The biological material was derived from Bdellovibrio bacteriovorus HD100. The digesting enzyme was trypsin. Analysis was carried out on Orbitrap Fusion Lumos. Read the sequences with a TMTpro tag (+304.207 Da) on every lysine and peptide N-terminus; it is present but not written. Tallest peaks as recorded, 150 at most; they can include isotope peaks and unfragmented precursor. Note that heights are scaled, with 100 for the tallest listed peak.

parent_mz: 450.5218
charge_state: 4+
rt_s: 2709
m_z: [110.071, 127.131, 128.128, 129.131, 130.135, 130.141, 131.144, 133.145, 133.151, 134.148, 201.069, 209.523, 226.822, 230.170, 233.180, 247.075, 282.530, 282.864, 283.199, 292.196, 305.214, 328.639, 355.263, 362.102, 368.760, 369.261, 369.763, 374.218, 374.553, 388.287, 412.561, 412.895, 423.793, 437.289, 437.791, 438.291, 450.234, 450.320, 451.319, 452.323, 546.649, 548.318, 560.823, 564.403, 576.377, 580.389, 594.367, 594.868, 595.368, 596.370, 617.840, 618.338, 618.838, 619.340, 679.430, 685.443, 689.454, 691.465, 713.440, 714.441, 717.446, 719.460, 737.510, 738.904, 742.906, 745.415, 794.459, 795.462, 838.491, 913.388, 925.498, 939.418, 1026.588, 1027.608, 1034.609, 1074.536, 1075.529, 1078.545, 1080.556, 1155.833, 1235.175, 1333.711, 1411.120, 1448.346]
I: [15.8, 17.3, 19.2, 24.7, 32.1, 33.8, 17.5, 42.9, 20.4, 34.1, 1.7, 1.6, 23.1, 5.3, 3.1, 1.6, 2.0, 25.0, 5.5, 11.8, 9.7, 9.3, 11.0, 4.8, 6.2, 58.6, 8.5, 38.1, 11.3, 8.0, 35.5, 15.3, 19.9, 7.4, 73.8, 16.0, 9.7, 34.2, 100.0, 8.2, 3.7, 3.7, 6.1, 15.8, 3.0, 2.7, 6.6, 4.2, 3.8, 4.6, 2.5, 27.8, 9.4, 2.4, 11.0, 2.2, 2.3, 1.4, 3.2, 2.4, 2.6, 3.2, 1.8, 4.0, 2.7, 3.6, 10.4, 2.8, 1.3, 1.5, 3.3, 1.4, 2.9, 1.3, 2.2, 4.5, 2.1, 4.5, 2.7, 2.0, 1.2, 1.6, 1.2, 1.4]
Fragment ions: 564.403 y2 +LK, 679.430 y3 +D, 794.459 y4 +D, 925.498 y5 +M, 737.510 b1 +K, 369.261 b1^2, 437.791 b2^2 +H, 292.196 b2^3, 560.823 b4^2 +MD, 374.218 b4^3, 618.338 b5^2 +D, 412.561 b5^3, 247.075 internal MD, 362.102 internal MDD, 110.071 Imm-H, 305.214 tag ion, 127.131 tag reporter, 128.128 tag reporter, 129.131 tag reporter, 130.135 tag reporter, 130.141 tag reporter, 131.144 tag reporter, 133.145 tag reporter, 133.151 tag reporter, 134.148 tag reporter, 369.763 b1^2 isotope, 374.553 b4^3 isotope, 412.895 b5^3 isotope, 438.291 b2^2 isotope, 618.838 b5^2 isotope, 619.340 b5^2 2nd isotope, 795.462 y4 isotope
Hits: {"KHMDDLK": "98%"}
Explained intensity: 63%
Bonds covered: 5 of 6
Protein: NAD kinase (nadK, Q6MII5)
Observed mass: 1798.058 Da